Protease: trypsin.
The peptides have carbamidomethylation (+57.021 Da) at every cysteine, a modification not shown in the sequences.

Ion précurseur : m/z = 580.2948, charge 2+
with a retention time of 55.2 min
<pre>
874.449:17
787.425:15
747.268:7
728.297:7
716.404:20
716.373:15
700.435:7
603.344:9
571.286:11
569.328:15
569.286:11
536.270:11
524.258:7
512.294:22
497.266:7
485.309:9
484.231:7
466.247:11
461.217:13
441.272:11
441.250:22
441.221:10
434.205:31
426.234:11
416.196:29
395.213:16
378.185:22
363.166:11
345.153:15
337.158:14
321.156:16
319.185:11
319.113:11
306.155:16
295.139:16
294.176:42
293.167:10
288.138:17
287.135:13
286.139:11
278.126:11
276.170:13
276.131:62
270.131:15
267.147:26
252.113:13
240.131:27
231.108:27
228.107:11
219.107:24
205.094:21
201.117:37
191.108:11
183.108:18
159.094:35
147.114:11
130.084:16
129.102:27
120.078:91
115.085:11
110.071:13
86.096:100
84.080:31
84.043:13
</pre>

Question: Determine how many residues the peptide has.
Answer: A total of 11 residues.

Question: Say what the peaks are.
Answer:
imm. K-17	84.080
imm. L/I	86.096
y1-18	129.102
y1-17	130.084
y1	147.114
internal-AFG	276.131
y2-18	276.170
b3	286.139
y2	294.176
internal-SAFG	363.166
y3	441.250
y4	512.294
y5	569.328
parent-18^2	571.286
y6	716.373
y7	787.425
y8	874.449

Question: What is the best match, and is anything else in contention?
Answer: {"GDLSAFGAFFK": 0.99}

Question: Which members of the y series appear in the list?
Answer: y1, y2, y3, y4, y5, y6, y7 and y8.

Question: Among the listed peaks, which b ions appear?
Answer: b3.